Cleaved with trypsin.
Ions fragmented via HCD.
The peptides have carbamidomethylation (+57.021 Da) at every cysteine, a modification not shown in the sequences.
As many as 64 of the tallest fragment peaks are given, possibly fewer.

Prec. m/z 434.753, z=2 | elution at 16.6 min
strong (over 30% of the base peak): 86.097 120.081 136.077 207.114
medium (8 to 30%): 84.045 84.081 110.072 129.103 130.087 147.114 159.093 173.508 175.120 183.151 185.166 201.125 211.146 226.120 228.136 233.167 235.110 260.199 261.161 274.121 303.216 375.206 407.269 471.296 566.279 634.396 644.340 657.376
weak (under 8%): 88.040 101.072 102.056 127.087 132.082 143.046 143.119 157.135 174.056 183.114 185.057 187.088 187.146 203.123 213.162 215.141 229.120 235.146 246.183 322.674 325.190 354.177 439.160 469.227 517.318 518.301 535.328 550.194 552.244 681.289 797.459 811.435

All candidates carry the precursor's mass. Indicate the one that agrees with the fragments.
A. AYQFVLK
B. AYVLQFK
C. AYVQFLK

AYVQFLK, option C.

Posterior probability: 99%
Interpreted peaks: 84.045 imm(Q-NH3), 84.081 imm(K-NH3), 86.097 imm(L/I), 101.072 imm(Q), 120.081 imm(F), 129.103 y1-H2O, 130.087 y1-NH3, 136.077 imm(Y), 147.114 y1, 207.114 a2, 228.136 int. VQ, 233.167 int. FL-CO, 235.110 b2, 260.199 y2, 261.161 int. FL, 375.206 int. VQF, 407.269 y3, 517.318 y4-H2O, 518.301 y4-NH3, 535.328 y4, 634.396 y5, 797.459 y6